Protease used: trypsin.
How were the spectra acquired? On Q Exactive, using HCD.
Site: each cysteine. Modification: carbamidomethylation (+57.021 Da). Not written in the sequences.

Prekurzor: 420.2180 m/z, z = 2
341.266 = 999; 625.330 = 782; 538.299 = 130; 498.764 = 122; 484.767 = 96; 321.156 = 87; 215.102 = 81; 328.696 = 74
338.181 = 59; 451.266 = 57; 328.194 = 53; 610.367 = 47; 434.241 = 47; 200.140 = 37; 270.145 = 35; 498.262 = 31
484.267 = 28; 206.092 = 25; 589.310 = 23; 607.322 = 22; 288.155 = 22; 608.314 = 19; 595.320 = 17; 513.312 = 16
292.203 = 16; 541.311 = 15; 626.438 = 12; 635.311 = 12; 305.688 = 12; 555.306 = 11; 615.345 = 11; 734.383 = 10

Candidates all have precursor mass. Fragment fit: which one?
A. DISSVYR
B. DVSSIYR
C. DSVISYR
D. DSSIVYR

Option B. Tally of matched b and y ions: 1 for A, 5 for B, 2 for C and 1 for D.

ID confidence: 98%
Assigned peaks: [(338.181, "y2"), (451.266, "y3"), (538.299, "y4"), (625.330, "y5"), (215.102, "b2"), (321.156, "y2-17"), (434.241, "y3-17"), (607.322, "y5-18"), (270.145, "internal SSI-18"), (288.155, "internal SSI")]